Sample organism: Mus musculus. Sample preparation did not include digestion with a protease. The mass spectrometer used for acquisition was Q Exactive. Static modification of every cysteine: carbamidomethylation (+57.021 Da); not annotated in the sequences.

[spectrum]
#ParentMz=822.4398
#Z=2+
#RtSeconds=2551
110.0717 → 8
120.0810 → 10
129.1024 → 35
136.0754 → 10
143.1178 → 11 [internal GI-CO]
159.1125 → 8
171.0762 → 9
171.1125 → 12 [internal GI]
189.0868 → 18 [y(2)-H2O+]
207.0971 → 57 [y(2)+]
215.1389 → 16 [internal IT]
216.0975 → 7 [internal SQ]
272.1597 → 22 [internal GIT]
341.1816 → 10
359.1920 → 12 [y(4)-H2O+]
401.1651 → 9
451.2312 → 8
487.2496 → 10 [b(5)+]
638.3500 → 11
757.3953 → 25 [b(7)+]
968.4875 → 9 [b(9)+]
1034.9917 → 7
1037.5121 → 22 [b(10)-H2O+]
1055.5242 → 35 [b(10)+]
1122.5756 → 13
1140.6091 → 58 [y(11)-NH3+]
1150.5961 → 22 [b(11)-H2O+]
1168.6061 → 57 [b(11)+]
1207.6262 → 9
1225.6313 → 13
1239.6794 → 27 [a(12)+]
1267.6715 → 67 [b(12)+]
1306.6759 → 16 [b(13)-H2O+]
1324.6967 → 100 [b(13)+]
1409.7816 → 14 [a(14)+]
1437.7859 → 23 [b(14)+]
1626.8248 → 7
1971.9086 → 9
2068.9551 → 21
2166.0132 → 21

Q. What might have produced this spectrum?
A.
* ASSQLNRPNSLVGITS (prob. 98%)

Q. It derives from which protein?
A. Protein phosphatase 1 regulatory subunit 12A (Ppp1r12a, Q9DBR7), residues 792 to 807.

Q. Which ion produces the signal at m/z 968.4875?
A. The signal at m/z 968.4875 corresponds to b(9)+, namely the first 9 residues (ASSQLNRPN), charge 1+.

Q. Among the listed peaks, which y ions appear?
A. y2.

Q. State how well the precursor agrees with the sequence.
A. We calculate m/z 822.4392, so the error is +0.7 ppm.